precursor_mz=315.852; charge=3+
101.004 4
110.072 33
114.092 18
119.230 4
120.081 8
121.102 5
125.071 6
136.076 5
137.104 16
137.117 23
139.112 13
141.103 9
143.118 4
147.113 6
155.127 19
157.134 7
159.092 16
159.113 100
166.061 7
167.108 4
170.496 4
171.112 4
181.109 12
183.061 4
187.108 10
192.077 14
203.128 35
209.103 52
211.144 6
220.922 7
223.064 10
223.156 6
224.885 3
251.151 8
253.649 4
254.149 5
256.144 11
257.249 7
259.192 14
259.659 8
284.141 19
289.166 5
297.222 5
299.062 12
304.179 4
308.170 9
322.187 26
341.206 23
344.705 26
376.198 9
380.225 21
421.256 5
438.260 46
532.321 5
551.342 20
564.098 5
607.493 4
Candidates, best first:
  SVAHLPWK[+8.0142]	confident, 99%
Modifications: a heavy SILAC label on K8 | Calculated mass: 944.5323 Da | Backbone bonds with an ion: 6 of 7 | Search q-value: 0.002 | Neutral mass: 944.534 Da
Peak labels: 110.07 (Imm-H) | 137.12 (y1-18) | 143.12 (int(VA-28)) | 155.13 (y1) | 159.09 (Imm-W) | 159.11 (a2) | 171.11 (int(VA)) | 181.11 (int(AH-28)) | 187.11 (b2) | 209.10 (int(AH)) | 211.14 (int(LP)) | 223.16 (int(HL-28)) | 251.15 (int(HL)) | 256.14 (int(PW-28)) | 284.14 (int(PW)) | 308.17 (int(VAH)) | 322.19 (int(AHL)) | 341.21 (y2) | 344.71 (y5^2) | 380.23 (y6^2) | 421.26 (int(VAHL)) | 438.26 (y3) | 551.34 (y4)

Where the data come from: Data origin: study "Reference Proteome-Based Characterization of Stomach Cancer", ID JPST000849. The sample was prepared from Homo sapiens. Experimental condition: strain: SNU-1; material: cells; health: stomach cancer; fraction: fraction 7. Digested with trypsin. Run on Q Exactive, fragmented with HCD.